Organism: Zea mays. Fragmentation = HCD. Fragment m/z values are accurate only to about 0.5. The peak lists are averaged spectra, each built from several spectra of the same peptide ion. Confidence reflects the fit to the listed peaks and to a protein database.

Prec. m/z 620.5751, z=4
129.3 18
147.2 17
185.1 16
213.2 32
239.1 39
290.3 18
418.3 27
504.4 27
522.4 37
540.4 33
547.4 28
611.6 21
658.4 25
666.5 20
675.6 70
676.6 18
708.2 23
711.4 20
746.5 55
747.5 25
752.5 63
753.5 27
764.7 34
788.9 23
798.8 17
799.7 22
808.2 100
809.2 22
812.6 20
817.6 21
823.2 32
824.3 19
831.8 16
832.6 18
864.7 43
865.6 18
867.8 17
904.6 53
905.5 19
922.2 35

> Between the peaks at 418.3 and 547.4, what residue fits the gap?
The spacing comes out at 129.1. That corresponds to glutamate (E), residue mass 129.0.

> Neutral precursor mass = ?
2478.271 Da, the result of (m/z minus 1.00728) times 4.

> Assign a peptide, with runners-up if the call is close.
HTLSTPDLSLRQPESAAQETGLK
Confidence in the match: 99%

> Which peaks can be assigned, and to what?
y1 +K	147.2
y4 +TGL	418.3
y5 +E	547.4
y7 +AQ	746.5
y8 +A	817.6
y9 +S	904.6
y13++	708.2
y14++ +L	764.7
y15++ +S	808.2
y16++ +L	864.7
y17++ +D	922.2
b2 +HT	239.1
b5 +LST	540.4
b7 +PD	752.5
b11++	611.6
b14++ +QPE	788.9
b16++ +SA	867.8
y6-NH3	658.4
b5-H2O	522.4
b12-H2O++	666.5
b15-H2O++	823.2
b12++ or y6	675.6
y7 isotope	747.5
b7 isotope	753.5
y9 isotope	905.5

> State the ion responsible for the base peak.
The signal at m/z 808.2 corresponds to y15++, namely the last 15 residues (SLRQPESAAQETGLK), charge 2+.

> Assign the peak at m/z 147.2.
The signal at m/z 147.2 is annotated y1: the last residue (K), charge 1+.

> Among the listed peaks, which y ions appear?
y1, y4, y5, y7, y8, y9, y13, y14, y15, y16 and y17.

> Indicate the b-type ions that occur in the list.
b2, b5, b7, b11, b14 and b16.